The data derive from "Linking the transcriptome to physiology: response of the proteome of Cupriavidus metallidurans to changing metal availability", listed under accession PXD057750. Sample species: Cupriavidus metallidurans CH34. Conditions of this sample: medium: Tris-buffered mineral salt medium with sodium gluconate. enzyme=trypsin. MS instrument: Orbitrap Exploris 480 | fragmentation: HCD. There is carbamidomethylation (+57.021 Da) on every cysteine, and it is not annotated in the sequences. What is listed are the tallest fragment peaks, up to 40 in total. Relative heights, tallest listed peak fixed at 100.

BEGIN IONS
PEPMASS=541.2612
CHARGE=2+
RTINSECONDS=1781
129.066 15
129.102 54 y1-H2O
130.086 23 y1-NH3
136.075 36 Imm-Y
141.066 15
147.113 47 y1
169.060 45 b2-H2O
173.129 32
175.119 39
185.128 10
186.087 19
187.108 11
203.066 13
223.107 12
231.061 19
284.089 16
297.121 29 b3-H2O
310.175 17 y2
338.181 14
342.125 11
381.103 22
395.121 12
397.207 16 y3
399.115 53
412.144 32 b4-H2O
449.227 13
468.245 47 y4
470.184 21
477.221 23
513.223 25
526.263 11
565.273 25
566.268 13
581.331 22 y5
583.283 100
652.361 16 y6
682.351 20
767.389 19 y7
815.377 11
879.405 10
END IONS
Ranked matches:
- EGQDAIASYK, probability 0.99
Monoisotopic mass: 1080.5088 Da
Matched intensity: 41%
Backbone bonds with an ion: 7 of 9
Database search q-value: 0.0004
Source protein: ABC-type tungstate transport system, permease component (Rmet_0895, Q1LPZ5)
Protein's organism: Cupriavidus metallidurans
Observed mass: 1080.508 Da